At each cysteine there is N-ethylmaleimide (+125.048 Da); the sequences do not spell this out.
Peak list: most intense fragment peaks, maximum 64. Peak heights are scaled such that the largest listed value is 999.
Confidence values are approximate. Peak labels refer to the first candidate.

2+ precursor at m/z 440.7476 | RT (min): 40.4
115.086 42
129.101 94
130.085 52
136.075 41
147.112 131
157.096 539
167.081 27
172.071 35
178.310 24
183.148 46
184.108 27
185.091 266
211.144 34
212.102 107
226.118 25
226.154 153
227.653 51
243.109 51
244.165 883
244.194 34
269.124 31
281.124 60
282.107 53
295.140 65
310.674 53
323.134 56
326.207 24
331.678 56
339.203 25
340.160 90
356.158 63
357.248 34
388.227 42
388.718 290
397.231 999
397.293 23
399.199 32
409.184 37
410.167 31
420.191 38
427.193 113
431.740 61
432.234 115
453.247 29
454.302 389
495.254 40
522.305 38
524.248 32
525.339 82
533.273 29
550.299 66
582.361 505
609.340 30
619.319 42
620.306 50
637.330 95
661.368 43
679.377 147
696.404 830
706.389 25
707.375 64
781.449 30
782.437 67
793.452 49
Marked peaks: 147.112 (y1), 244.165 (y2), 357.248 (y3), 454.302 (y4), 227.653 (y4(2+)), 525.339 (y5), 582.361 (y6), 696.404 (y7), 793.452 (y8), 397.231 (y8(2+)), 185.091 (b2), 356.158 (b4), 427.193 (b5), 524.248 (b6), 637.330 (b7), 129.101 (y1-18), 130.085 (y1-17), 226.154 (y2-18), 679.377 (y7-17), 388.718 (y8-17(2+)), 167.081 (b2-18), 281.124 (b3-18), 282.107 (b3-17), 409.184 (b5-18), 410.167 (b5-17), 619.319 (b7-18), 620.306 (b7-17), 157.096 (a2), 399.199 (a5), 431.740 (parent-18(2+)), 432.234 (parent-17(2+)), 172.071 (internal NG), 183.148 (internal PL-28), 184.108 (internal PN-28), 211.144 (internal PL), 212.102 (internal PN), 226.118 (internal GAP), 243.109 (internal NGA), 269.124 (internal PNG), 339.203 (internal GAPL), 340.160 (internal PNGA), 550.299 (internal PNGAPL)
Possible peptides:
1. SPNGAPLPK: almost certain
Mods: none
Elemental formula: C39H65N11O12
Monoisotopic mass: 879.4814 Da
Precursor error: -0.9 ppm
Share of listed intensity explained: 88%
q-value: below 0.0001
Peptide ends: one end was not made by the enzyme
Residues whose order the peaks leave open: none

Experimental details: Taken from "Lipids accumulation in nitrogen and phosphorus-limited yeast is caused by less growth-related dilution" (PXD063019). Species listed for the study: Yarrowia lipolytica and Rhodotorula toruloides. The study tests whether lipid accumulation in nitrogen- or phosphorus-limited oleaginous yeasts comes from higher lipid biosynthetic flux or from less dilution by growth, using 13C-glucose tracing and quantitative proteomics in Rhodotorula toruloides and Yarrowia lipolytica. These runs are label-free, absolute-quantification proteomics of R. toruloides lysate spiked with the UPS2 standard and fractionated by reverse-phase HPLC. The sample: strain: IFO0880; material: cells; method: label-free data-dependent acquisition, Orbitrap Fusion Lumos. The enzyme used for digestion was trypsin. The fragments were produced by HCD.